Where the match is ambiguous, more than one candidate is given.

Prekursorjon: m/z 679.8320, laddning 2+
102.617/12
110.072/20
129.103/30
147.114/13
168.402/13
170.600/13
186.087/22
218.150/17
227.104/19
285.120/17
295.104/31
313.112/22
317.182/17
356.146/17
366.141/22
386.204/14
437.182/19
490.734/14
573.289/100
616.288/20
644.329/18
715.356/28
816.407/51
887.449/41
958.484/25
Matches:
- ANGSAAATAAPEEAK (confidence 0.99)
Formula: C55H91N17O23
Error: +1.5 ppm
Share of listed intensity explained: 66%
Bond coverage: 9 of 14
Order not shown by the fragments: A1-N2, G3-A5, P11-E13
Labelled peaks:
y1 +K: 147.11
y2 +A: 218.15
y5 +PEE: 573.29
y6 +A: 644.33
y7 +A: 715.36
y8 +T: 816.41
y9 +A: 887.45
y10 +A: 958.48
b2 +AN: 186.09
y1-H2O: 129.10
b4-NH3: 313.11
int PE: 227.10
int PEE: 356.15

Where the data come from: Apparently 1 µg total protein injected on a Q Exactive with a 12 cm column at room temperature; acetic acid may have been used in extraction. Proteins were proteolysed with trypsin. Precursor fragmentation: HCD.